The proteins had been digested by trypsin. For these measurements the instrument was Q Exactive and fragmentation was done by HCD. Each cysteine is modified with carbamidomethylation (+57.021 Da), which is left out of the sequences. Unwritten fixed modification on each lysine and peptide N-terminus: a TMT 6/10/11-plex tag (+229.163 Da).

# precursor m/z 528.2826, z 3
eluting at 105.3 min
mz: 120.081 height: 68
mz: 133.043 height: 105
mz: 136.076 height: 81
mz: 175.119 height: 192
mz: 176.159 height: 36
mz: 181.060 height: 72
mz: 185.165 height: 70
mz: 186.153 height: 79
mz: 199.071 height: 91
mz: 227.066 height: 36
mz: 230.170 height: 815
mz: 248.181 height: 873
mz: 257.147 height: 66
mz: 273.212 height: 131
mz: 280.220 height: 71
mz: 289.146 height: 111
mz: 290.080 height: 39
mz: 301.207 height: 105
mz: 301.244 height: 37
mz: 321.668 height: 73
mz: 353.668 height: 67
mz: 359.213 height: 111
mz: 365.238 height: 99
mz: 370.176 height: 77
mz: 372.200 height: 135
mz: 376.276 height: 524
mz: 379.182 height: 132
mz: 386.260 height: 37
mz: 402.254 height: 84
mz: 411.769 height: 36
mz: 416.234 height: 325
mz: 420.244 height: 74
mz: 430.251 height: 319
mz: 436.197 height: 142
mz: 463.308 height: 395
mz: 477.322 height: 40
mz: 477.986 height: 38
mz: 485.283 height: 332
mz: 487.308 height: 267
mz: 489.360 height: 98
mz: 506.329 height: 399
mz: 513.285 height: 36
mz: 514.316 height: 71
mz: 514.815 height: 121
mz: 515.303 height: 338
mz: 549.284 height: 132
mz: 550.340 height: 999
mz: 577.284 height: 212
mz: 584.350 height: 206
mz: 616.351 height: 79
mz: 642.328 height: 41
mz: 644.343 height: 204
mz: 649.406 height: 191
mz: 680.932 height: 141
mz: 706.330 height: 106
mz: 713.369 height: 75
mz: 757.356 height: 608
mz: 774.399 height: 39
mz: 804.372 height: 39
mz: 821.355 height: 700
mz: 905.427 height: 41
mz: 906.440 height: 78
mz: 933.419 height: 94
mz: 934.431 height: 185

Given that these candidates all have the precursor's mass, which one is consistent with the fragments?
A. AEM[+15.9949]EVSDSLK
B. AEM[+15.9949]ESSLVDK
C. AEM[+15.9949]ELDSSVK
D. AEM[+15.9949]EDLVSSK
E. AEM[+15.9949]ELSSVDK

D

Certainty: 0.99
Ions assigned:
230.17 intact tag
273.21 a1
301.21 b1
376.28 y1
402.25 a2
430.25 b2
463.31 y2
513.29 b3-CH4SO
550.34 y3
577.28 b3
642.33 b4-CH4SO
649.41 y4
706.33 b4
757.36 b5-CH4SO
821.36 b5
906.44 a6
934.43 b6